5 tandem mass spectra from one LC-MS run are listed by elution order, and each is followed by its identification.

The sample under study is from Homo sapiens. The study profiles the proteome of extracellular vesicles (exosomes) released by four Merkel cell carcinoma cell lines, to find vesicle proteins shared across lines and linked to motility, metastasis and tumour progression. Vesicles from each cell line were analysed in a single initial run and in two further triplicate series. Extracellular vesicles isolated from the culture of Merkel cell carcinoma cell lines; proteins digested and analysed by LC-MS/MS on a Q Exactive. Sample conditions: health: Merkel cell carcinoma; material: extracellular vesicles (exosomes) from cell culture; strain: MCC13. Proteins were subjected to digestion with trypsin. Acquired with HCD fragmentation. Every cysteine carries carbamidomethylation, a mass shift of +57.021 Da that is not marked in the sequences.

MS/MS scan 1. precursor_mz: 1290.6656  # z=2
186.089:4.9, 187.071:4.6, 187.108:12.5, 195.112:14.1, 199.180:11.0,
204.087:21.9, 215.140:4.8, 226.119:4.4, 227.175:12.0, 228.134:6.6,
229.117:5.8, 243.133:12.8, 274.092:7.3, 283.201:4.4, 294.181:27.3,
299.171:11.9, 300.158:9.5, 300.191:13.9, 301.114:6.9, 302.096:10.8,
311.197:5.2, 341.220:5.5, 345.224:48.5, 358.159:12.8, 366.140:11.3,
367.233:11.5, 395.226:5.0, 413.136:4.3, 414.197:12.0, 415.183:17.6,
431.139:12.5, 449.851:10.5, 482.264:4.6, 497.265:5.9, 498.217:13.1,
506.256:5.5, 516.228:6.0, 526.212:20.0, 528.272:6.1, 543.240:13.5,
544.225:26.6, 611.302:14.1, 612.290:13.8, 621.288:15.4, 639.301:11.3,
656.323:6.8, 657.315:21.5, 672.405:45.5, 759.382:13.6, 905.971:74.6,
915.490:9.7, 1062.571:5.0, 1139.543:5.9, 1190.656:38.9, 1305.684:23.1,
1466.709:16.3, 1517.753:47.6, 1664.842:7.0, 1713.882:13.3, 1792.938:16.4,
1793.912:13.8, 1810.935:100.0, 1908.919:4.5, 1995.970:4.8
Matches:
1. IEDAN(+0.98)LIPPVPDDKFQDLVDAVR, 95%
Fragment ions:
ion	m/z
int(DA)	187.071
int(PP)	195.112
int(LI-CO)	199.180
a2	215.140
int(LI)	227.175
int(N(+0.98)L)	229.117
b2	243.133
int(PPV)	294.181
int(AN(+0.98)L)	300.158
int(DAN(+0.98))	302.096
y3	345.224
b3	358.159
int(DAN(+0.98)L)	415.183
int(EDAN(+0.98))	431.139
a5	516.228
b5-H2O	526.212
b5	544.225
int(PPVPDD)	621.288
b6-H2O	639.301
b6	657.315
y6	672.405
y13++	759.382
y16++	905.971
y8	915.490
y9	1062.571
y10	1190.656
y11	1305.684
y13	1517.753
y15	1713.882
y16-H2O	1792.938
b16	1793.912
y16	1810.935
b17	1908.919

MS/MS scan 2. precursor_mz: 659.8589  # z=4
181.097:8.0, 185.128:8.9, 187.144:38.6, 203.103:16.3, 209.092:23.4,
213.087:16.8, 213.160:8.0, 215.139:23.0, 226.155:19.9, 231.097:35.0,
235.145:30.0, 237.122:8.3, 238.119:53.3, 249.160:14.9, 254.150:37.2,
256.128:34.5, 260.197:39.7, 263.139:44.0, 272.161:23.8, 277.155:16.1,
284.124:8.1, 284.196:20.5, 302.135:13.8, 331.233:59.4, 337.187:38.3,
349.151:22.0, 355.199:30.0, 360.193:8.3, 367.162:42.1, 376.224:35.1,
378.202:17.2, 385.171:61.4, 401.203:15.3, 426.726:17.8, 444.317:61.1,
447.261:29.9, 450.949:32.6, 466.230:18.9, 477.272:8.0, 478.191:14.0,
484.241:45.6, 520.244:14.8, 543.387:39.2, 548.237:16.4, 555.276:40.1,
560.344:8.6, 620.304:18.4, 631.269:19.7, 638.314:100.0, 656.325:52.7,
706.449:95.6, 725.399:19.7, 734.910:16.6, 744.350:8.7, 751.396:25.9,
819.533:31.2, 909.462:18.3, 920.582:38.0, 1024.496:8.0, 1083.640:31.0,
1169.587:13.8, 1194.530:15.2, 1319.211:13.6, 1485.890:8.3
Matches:
1. PGVTEATITGLEPGTEYTIYVIALK, 99%
Fragment ions:
ion	m/z
int(IA)	185.128
int(TI-CO)	187.144
int(TE-CO)	203.103
int(TE-H2O)	213.087
int(VI)	213.160
int(TI)	215.139
a3	226.155
int(TE)	231.097
int(YV-CO)	235.145
int(PGT-H2O)	238.119
int(IY-CO)	249.160
b3	254.150
int(PGT)	256.128
y2	260.197
int(YV)	263.139
int(ITG)	272.161
int(IY)	277.155
int(EPG)	284.124
int(VIA)	284.196
int(TEA)	302.135
y3	331.233
b4-H2O	337.187
b4	355.199
int(YTI-H2O)	360.193
int(IYV)	376.224
int(YTI)	378.202
int(EPGT)	385.171
int(VTEA)	401.203
y4	444.317
int(YVIA)	447.261
b5-H2O	466.230
int(TIYV)	477.272
b5	484.241
y5	543.387
int(PGTEY)	548.237
b6	555.276
b7-H2O	638.314
b7	656.325
y6	706.449
y13-H2O++	725.399
b8-H2O	751.396
y7	819.533
b10-H2O	909.462
y8	920.582
y9	1083.640

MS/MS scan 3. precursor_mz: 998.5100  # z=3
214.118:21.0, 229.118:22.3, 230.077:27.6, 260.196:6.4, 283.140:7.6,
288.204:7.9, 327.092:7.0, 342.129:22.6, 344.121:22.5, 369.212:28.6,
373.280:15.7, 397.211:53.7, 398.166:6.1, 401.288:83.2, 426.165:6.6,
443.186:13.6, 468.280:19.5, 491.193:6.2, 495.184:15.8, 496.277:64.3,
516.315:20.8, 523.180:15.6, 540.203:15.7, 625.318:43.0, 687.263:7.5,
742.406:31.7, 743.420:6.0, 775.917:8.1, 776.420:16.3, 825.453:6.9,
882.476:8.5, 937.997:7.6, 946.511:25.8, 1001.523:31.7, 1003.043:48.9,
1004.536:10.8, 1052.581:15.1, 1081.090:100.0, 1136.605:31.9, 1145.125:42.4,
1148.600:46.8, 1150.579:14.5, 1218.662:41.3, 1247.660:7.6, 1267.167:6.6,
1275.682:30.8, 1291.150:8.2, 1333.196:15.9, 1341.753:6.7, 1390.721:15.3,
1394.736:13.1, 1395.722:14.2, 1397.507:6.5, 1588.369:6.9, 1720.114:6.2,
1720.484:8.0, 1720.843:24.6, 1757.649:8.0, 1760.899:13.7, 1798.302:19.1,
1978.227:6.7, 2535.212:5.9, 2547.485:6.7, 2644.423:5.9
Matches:
1. GGVN(+0.98)DNFQGVLQNVRFVFGTTPEDILR, 90%
2. GGVNDNFQGVLQNVRFVFGTTPEDILR as its M+1 isotope, 5%
Fragment ions (top candidate):
ion	m/z
b3	214.118
int(DI)	229.118
int(DN)	230.077
y2	288.204
int(PED)	342.129
y3	401.288
b5-H2O	426.165
y4	516.315
b6-H2O	540.203
b7-H2O	687.263
y6	742.406
y13++	775.917
y14++	825.453
y15++	882.476
y16-NH3++	937.997
y16++	946.511
y9	1001.523
y17++	1003.043
y18++	1052.581
y19++	1081.090
y20-NH3++	1136.605
y20++	1145.125
y10	1148.600
y21++	1218.662
y11	1247.660
y22-NH3++	1267.167
y22++	1275.682
y23++	1333.196
y24++	1390.721
y12	1394.736

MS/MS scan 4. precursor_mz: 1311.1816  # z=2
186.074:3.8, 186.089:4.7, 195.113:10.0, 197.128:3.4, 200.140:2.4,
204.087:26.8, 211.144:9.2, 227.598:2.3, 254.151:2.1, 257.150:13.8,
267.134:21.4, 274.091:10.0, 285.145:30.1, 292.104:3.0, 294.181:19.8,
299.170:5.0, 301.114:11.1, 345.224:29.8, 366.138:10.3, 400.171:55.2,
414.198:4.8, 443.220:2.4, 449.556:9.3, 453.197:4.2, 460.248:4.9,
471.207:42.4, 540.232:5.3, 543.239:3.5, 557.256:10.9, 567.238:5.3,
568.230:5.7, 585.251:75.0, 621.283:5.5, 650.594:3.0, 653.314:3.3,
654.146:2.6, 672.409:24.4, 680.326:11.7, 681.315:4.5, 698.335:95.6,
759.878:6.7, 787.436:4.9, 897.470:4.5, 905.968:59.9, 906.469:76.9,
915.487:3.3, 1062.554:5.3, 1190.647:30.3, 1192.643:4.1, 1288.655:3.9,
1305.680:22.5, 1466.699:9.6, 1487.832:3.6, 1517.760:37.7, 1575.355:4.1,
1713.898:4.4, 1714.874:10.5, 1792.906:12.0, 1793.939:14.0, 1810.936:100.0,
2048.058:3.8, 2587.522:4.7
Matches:
1. (+42.01)-IEDANLIPPVPDDKFQDLVDAVR, 99%
Fragment ions:
ion	m/z
int(AN)	186.089
int(PP)	195.113
int(PV)	197.128
int(IP)	211.144
a2	257.150
b2-H2O	267.134
b2	285.145
int(PPV)	294.181
int(ANL)	299.170
int(DAN)	301.114
y3	345.224
b3	400.171
int(DANL)	414.198
y4-NH3	443.220
b4-H2O	453.197
y4	460.248
b4	471.207
a5	557.256
b5-H2O	567.238
b5-NH3	568.230
b5	585.251
int(PPVPDD)	621.283
y6	672.409
b6-H2O	680.326
b6-NH3	681.315
b6	698.335
y7	787.436
y8-H2O	897.470
y16++	905.968
y16++ 13C	906.469
y8	915.487
y9	1062.554
y10	1190.647
y11-NH3	1288.655
y11	1305.680
y13	1517.760
y15	1713.898
y16-H2O	1792.906
y16	1810.936

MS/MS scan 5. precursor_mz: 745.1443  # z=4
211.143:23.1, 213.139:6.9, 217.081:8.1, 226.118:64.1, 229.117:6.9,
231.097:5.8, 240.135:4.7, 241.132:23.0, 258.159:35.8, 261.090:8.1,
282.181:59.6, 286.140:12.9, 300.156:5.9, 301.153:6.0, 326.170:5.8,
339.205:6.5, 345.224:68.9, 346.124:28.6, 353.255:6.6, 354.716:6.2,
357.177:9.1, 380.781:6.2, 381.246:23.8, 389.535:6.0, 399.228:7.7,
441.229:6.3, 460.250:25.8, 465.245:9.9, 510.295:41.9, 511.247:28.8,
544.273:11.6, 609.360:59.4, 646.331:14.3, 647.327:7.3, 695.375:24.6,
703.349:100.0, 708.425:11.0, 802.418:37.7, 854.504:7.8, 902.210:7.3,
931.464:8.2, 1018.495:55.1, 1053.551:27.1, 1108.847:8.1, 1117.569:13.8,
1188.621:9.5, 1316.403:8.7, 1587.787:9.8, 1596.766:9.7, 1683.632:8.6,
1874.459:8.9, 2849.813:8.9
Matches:
1. PLAVEVVTEDLPQLGDLAVSEVGWDGLR, 99%
Fragment ions:
ion	m/z
b2	211.143
int(SE)	217.081
int(PQ)	226.118
int(VE)	229.117
int(TE)	231.097
b3	282.181
int(LGD)	286.140
int(AVE)	300.156
int(DLP)	326.170
int(LPQ)	339.205
y3	345.224
int(TED)	346.124
a4	353.255
int(GDLA)	357.177
b4	381.246
y4	460.250
b5	510.295
int(PQLGD)	511.247
b6	609.360
y5	646.331
y6	703.349
b7	708.425
y7	802.418
y8	931.464
y9	1018.495
b10	1053.551
y10	1117.569